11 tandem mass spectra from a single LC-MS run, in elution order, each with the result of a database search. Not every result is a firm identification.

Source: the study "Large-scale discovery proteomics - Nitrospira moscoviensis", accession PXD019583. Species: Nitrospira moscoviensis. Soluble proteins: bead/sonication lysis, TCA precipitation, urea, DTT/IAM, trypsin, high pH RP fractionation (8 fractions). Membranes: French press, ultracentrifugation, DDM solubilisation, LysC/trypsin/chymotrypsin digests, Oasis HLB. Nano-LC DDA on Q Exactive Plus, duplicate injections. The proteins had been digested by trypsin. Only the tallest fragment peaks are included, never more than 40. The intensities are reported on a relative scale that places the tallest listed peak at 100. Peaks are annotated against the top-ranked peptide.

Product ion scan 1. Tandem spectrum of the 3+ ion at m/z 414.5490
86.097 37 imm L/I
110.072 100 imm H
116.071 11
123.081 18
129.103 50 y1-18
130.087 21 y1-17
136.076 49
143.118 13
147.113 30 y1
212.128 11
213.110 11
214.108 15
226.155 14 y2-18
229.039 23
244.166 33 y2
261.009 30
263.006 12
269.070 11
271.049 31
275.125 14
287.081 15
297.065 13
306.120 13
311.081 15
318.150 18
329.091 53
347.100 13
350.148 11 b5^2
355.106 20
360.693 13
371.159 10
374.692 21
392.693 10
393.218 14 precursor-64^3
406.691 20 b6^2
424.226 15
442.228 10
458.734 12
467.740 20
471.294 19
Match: HM(+15.99)REELVSPK
Estimated probability: 0.90
Bond coverage: 4 of 9

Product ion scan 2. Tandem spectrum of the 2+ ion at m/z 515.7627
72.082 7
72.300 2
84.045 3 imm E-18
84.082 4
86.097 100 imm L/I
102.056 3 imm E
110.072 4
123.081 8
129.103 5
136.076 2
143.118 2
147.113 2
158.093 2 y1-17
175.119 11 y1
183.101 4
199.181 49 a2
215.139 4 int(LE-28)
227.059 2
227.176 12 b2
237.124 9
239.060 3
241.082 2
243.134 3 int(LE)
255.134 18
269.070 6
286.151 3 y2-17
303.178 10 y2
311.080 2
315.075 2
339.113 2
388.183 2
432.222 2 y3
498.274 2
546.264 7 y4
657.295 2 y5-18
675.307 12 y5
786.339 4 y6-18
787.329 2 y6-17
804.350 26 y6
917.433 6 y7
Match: LLEENEQR
Estimated probability: 0.99
Bond coverage: 7 of 7

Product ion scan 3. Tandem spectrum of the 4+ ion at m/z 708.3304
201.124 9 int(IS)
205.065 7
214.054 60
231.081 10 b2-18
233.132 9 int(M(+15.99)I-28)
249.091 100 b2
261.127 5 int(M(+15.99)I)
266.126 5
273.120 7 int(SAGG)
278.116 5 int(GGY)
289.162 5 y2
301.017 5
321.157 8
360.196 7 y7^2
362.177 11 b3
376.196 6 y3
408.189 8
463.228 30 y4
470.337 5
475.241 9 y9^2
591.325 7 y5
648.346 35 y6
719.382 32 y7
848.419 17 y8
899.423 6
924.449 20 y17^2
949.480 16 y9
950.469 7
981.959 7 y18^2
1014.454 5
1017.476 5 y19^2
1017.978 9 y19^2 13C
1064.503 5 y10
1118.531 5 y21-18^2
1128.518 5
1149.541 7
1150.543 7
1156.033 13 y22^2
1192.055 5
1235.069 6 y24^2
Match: TM(+15.99)ISAGGYADTRPVESNDTEAGKSSNR
Estimated probability: 0.99
Bond coverage: 15 of 26

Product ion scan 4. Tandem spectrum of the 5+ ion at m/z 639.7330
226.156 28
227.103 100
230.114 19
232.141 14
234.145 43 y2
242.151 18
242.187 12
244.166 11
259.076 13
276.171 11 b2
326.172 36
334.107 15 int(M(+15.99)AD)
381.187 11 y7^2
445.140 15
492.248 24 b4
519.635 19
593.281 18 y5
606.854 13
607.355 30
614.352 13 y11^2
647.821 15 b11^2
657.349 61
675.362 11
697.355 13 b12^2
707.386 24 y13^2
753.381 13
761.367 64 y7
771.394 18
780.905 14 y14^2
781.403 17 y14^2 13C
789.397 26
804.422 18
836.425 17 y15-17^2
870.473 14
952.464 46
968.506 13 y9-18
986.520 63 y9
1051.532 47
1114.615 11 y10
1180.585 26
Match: KFTDKQSETQTVLQM(+15.99)ADLKPKPATEESK
Estimated probability: 0.90
Bond coverage: 12 of 27

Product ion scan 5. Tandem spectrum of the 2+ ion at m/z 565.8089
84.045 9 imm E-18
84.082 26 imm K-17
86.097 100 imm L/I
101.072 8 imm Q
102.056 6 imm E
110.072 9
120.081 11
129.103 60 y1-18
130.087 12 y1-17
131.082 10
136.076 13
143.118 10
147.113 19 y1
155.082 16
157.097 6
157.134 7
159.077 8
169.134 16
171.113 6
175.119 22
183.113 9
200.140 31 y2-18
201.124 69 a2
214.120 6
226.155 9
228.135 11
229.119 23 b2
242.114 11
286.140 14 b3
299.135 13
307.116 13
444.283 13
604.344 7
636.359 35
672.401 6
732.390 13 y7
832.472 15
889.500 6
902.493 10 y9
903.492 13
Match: DIGLSAEQVAK
Estimated probability: 0.90
Bond coverage: 4 of 10

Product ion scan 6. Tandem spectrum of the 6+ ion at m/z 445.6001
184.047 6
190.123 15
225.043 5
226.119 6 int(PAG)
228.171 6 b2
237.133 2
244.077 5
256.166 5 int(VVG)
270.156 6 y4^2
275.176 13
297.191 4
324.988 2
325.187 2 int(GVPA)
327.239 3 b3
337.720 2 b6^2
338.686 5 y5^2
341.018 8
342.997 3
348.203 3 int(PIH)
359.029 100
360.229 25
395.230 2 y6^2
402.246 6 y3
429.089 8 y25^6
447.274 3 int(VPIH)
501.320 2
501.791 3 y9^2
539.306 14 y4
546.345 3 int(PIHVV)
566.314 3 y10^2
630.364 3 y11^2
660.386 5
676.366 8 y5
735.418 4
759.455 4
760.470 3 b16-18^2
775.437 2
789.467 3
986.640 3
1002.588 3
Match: VKVPIHVVGGVPAGVKEGGVLHHNLR
Estimated probability: 0.90
Bond coverage: 11 of 25

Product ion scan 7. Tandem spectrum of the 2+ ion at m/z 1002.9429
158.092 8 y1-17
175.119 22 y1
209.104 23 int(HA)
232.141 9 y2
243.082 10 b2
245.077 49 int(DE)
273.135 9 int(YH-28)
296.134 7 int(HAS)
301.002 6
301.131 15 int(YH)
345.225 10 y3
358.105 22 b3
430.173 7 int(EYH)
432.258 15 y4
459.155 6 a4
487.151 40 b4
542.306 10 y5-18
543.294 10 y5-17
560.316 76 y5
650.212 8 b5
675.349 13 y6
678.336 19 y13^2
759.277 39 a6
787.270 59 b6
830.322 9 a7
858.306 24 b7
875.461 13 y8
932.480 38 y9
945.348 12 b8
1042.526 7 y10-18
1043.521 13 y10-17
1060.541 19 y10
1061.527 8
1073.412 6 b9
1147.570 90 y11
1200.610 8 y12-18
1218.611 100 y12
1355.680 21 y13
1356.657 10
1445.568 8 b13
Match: (-17.03)-QMDEYHASQGSLDQSLGR
Estimated probability: 0.99
Bond coverage: 15 of 17

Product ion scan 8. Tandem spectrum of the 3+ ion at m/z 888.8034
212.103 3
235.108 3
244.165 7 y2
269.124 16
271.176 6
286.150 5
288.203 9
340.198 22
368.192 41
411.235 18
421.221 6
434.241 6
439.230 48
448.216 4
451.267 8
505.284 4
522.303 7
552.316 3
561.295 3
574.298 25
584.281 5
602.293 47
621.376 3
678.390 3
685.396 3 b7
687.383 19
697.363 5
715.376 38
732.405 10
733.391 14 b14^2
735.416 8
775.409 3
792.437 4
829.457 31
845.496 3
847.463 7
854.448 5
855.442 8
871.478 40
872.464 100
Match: SVAEGKLPWAPTEVNIDIKEQDPK
Estimated probability: 0.60

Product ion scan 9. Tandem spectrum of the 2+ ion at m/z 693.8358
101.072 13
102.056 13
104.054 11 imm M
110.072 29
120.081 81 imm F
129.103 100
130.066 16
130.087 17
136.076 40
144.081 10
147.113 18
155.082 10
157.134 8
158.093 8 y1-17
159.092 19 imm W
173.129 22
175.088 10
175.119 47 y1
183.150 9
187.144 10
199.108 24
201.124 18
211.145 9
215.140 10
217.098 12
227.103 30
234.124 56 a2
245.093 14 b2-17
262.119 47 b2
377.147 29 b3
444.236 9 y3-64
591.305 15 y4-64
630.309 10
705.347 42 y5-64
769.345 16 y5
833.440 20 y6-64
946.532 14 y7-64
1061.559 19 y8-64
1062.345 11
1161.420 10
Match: NFDLKNFWM(+15.99)R
Estimated probability: 0.90
Bond coverage: 4 of 9

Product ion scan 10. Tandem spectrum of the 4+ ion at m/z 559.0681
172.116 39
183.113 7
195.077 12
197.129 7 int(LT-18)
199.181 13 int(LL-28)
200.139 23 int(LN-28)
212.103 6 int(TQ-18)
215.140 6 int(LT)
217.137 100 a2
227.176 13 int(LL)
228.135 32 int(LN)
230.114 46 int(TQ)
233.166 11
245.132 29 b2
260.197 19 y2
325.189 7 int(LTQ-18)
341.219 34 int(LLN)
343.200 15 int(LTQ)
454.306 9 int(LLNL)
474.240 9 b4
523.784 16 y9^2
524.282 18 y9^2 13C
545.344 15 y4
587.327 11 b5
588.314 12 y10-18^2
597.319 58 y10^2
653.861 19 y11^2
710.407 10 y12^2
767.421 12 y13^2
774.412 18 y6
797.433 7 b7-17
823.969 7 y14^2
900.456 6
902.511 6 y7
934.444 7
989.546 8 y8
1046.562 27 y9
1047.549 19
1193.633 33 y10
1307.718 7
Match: MLTQLLNLIFGSKNDREIK
Estimated probability: 0.99
Bond coverage: 13 of 18

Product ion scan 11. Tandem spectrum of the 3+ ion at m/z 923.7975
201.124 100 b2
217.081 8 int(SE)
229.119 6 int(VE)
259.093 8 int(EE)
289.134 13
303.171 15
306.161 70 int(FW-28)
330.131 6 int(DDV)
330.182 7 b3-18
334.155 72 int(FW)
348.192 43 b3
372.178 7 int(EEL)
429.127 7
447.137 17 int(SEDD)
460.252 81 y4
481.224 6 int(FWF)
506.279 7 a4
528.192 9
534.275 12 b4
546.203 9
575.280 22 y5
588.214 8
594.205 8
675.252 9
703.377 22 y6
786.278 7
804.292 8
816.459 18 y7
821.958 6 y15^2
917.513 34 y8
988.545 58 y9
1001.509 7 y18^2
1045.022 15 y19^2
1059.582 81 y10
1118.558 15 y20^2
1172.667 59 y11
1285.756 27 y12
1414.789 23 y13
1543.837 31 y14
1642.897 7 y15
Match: TVFWFSEDDVEELLAATLKDGIDR
Estimated probability: 0.99
Bond coverage: 17 of 23